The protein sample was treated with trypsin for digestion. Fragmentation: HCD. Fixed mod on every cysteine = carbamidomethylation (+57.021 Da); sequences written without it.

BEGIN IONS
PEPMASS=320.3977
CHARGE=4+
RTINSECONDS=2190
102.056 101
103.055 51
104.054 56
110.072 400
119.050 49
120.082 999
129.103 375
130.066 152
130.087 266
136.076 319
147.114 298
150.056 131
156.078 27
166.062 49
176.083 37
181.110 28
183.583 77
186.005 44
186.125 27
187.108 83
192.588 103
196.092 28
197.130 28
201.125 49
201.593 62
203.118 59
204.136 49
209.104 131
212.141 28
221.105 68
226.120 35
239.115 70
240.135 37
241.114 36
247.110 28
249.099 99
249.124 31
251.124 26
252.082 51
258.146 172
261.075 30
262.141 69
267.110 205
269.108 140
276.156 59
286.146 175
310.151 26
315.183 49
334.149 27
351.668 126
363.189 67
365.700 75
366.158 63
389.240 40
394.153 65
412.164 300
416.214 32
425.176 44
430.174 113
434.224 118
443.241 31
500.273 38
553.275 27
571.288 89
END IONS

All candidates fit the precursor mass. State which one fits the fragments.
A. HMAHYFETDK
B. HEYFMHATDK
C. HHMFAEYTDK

The answer is HEYFMHATDK, option B.

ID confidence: firm
Assigned peaks:
102.06	imm(E)
104.05	imm(M)
110.07	imm(H)
120.08	imm(F)
129.10	y1-H2O
130.09	y1-NH3
136.08	imm(Y)
147.11	y1
209.10	y4-NH3(2+)
239.12	a2
241.11	int. MH-CO
249.10	b2-H2O
262.14	y2
267.11	b2
269.11	int. MH
286.15	y5(2+)
310.15	int. HAT
351.67	y6(2+)
363.19	y3
412.16	b3-H2O
416.21	y4-H2O
430.17	b3
434.22	y4
553.28	y5-H2O
571.29	y5